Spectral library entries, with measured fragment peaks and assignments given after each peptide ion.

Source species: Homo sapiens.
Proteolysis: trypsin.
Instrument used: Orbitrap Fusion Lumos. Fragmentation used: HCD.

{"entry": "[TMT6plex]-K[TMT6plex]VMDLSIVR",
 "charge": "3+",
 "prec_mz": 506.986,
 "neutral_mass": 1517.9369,
 "mz": [110.071,116.071,120.081,136.076,142.098,158.093,173.129,173.150,175.119,178.318,178.338,201.124,230.171,248.181,257.162,280.221,294.219,323.235,329.755,343.255,343.753,376.277,386.261,387.274,395.276,409.274,430.795,431.301,442.323,466.287,466.787,474.304,489.358,500.984,523.330,552.847,557.840,566.343,566.845,577.356,587.389,609.388,614.381,623.386,624.338,645.395,664.386,672.915,673.904,680.916,681.415,681.915,682.418,702.414,775.439,776.438,777.447,833.457,932.531,1132.674,1204.693,1206.692,1208.712,1210.706],
 "rel": [10.4,4.2,17.9,10.4,5.1,8.5,4.2,3.7,59.7,6.3,4.9,4.4,55.2,5.8,10.7,16.8,16.2,4.6,15.0,5.7,9.0,23.1,3.9,3.9,5.2,8.1,5.2,6.0,5.3,5.2,81.6,7.1,4.8,7.4,29.6,12.6,33.0,5.9,100.0,3.9,48.5,10.3,15.8,24.6,6.3,14.0,4.4,12.9,5.0,9.6,53.1,82.0,88.7,12.4,5.2,6.2,9.2,13.5,17.6,8.1,9.4,10.6,11.0,7.0],
 "ann": ["","","","","","y1-NH3","LS-CO internal","","y1","","","LS internal","intact tag","","y2-NH3","","b1^2","","","","b2^2","","","y3","","b3^2","","","","","b4^2","y4","","prec-H2O^3","b5^2","","b6-H2O^2","","b6^2","","y5","","b7-H2O^2","b7^2","","","","b8^2","","","","","","y6","","","","y7","y8","b6","","","",""]}
Estimated confidence: confident, 99%